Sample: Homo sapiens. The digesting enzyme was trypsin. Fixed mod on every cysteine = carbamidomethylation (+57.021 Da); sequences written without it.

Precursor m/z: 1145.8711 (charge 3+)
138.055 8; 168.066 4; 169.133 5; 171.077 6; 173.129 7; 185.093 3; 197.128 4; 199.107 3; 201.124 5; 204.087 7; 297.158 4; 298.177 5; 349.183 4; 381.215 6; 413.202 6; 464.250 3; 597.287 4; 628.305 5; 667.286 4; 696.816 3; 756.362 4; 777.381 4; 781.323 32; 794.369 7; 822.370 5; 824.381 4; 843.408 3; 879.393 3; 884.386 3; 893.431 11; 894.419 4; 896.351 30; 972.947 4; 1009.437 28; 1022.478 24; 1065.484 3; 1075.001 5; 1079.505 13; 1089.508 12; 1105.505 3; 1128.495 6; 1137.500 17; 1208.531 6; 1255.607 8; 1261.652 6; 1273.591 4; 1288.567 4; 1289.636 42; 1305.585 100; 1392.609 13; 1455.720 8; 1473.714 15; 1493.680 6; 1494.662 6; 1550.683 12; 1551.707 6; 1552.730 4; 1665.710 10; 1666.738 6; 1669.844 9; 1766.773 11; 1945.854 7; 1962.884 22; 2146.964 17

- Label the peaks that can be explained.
  y3+ 349.18; y6+ 667.29; y8+ 781.32; y9+ 896.35; y10+ 1009.44; y11+ 1137.50; y12+ 1208.53; y13+ 1305.59; y14+ 1392.61; y14++ 696.82; y15+ 1493.68; y16+ 1550.68; y17+ 1665.71; y18+ 1766.77; y20+ 1962.88; y22+ 2146.96; b2+ 201.12; b3+ 298.18; b7+ 794.37; b8+ 893.43; b9+ 1022.48; b10+ 1079.51; b12+ 1289.64; b14+ 1473.71; b16+ 1669.84; y13-NH3+ 1288.57; y20-NH3+ 1945.85; y20-H2O++ 972.95; y22-NH3++ 1065.48; b4-H2O+ 381.22; b14-H2O+ 1455.72; a2+ 173.13; int(PV-CO) 169.13; int(PS) 185.09; int(PV) 197.13; int(TP) 199.11; int(PAQ) 297.16; int(PVTN(+0.98)) 413.20; int(PSPVTN(+0.98)) 597.29

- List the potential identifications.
  VTPTEEHVEGPLPSPVTN(+0.98)GTSPAQLN(+0.98)GGSACSSR (0.99)

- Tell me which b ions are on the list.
  b2, b3, b7, b8, b9, b10, b12, b14 and b16.

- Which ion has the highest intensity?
  Ion y13+ is the peak at m/z 1305.585: the last 13 residues (PAQLNGGSACSSR), charge 1+.

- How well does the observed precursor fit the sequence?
  Error in ppm: +0.5 (calculated m/z 1145.8705).